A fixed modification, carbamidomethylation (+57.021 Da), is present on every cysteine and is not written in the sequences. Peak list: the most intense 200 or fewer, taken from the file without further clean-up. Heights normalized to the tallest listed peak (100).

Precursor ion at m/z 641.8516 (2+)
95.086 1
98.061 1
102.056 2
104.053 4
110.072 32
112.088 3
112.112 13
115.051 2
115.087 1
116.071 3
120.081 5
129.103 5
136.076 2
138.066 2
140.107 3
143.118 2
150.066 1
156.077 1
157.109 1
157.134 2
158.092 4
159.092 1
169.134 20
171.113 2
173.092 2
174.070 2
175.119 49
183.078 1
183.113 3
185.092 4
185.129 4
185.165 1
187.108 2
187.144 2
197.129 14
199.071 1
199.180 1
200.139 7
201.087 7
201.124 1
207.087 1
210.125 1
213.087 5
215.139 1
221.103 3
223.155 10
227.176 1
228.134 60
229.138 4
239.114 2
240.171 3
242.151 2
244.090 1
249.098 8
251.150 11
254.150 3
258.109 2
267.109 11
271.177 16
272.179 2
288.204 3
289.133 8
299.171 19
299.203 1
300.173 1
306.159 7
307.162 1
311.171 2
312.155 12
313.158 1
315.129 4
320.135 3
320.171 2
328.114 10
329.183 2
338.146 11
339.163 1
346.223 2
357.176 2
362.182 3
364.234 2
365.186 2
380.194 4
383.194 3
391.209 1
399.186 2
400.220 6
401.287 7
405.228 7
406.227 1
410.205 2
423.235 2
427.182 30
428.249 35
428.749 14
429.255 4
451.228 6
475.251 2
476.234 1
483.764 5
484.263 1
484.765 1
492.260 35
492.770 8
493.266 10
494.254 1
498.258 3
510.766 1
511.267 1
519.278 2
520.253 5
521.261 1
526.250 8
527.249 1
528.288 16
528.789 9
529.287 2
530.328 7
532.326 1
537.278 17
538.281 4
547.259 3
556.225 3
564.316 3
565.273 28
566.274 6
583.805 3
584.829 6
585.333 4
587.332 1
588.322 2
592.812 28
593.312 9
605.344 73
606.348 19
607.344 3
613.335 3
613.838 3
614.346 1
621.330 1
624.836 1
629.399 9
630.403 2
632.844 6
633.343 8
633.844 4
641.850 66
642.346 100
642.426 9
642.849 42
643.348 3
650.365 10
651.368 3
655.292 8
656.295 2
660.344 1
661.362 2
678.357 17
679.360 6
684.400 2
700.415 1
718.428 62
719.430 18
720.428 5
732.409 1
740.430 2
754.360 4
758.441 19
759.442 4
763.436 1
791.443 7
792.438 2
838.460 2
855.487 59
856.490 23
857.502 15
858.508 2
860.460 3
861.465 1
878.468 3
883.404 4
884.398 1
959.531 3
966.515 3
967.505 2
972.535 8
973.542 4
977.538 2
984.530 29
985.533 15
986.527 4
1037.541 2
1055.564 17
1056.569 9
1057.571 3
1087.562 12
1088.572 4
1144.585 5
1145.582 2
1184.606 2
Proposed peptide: GGLAEHILSVMR (about even); GGLAEHLLSVMR (about even)
These differ only by I and L, which have the same mass.
Neutral mass: 1281.689 Da
Peak assignments (first sequence):
102.056,imm E
104.053,imm M
110.072,imm H
112.088,imm R-NH3
115.051,b2
143.118,int. GL-CO
157.109,y1-H2O
157.134,int. LA-CO
158.092,y1-NH3
171.113,int. GL
173.092,int. AE-CO
175.119,y1
183.078,int. AE-H2O
183.113,int. LS-H2O
185.129,int. LA
187.108,int. SV
199.180,int. IL-CO
200.139,a3
201.087,int. AE
201.124,int. LS
210.125,b3-H2O
223.155,int. HI-CO
227.176,int. IL
228.134,b3
229.138,b3 13C
239.114,int. EH-CO
242.151,int. GLA
249.098,int. EH-H2O
251.150,int. HI
267.109,int. EH
271.177,a4
272.179,a4 13C
289.133,y2-NH3
299.171,b4
300.173,b4 13C
306.159,y2
307.162,y2 13C
320.135,int. AEH-H2O
338.146,int. AEH
362.182,int. EHI-H2O
364.234,int. HIL
380.194,int. EHI
405.228,y3
406.227,y3 13C
410.205,b5-H2O
428.249,y7 2+
428.749,y7 2+ 13C
429.255,y7 2+ 13C2
451.228,int. LAEH
483.764,y8-H2O 2+
484.263,y8-H2O 2+ 13C
484.765,y8-H2O 2+ 13C2
492.260,y4
492.770,y8 2+
493.266,y4 13C
519.278,y9-H2O 2+
528.288,y9 2+
528.789,y9 2+ 13C
529.287,y9 2+ 13C2
537.278,a6
538.281,a6 13C
547.259,b6-H2O
565.273,b6
566.274,b6 13C
584.829,y10 2+
585.333,y10 2+ 13C
587.332,y5-H2O
588.322,y5-NH3
605.344,y5
606.348,y5 13C
613.335,y11 2+
613.838,y11 2+ 13C
632.844,prec-H2O 2+
633.343,prec-NH3 2+
633.844,prec-NH3 2+ 13C
641.850,prec 2+
650.365,a7
651.368,a7 13C
660.344,b7-H2O
678.357,b7
679.360,b7 13C
700.415,y6-H2O
718.428,y6
719.430,y6 13C
720.428,y6 13C2
791.443,b8
838.460,y7-NH3
855.487,y7
856.490,y7 13C
857.502,y7 13C2
858.508,y7 13C3
860.460,b9-H2O
861.465,b9-H2O 13C
878.468,b9
959.531,b10-H2O
966.515,y8-H2O
967.505,y8-NH3
977.538,b10
984.530,y8
985.533,y8 13C
1055.564,y9
1056.569,y9 13C
1057.571,y9 13C2

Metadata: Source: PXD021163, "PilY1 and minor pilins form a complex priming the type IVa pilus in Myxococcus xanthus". Sample: Myxococcus xanthus DK 1622. Enzyme: trypsin. The measurements were made on Q Exactive.